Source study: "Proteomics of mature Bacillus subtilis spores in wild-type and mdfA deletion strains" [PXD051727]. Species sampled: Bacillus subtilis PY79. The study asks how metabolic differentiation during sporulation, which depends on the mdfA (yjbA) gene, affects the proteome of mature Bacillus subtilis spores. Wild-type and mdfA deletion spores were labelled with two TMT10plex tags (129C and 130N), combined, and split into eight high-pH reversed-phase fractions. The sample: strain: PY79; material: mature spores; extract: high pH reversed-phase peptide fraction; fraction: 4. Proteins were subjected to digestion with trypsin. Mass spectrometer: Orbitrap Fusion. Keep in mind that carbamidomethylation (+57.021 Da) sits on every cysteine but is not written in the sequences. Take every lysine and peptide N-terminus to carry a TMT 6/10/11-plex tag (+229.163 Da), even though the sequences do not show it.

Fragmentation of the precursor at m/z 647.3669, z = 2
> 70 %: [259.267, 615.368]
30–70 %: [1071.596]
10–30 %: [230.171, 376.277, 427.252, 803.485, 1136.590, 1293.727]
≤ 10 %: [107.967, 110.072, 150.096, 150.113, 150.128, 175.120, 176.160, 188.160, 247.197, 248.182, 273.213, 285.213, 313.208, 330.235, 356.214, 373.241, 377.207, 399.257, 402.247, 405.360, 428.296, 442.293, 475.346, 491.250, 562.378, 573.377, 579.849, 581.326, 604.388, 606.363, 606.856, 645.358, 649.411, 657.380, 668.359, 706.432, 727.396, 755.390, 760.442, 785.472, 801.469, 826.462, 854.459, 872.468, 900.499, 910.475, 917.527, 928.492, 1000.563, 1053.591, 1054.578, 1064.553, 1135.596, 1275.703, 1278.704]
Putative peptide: M[+15.9949]NQEAVK (90%)
Formula: C49[13C]8H98N12[15N]2O17S; Precursor error: +2.2 ppm; Explained intensity: 45%; Cleavages seen: 4 of 6; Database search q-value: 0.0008; Protein match: Bifunctional homocysteine S-methyltransferase/5,10-methylenetetrahydrofolate reductase (yitJ, O06745); Protein positions: 81-87; Taxon: Bacillus subtilis; Order taken from the database: Q3-A5
Fragment annotation: 230.171 intact tag | 376.277 y1 | 377.207 b1 | 402.247 y5 2+ | 427.252 b2-CH4SO | 475.346 y2 | 491.250 b2 | 615.368 prec-CH4SO 2+ | 755.390 b5-CH4SO | 785.472 y5-H2O | 803.485 y5 | 854.459 b6-CH4SO | 900.499 y6-NH3 | 917.527 y6 | 1293.727 prec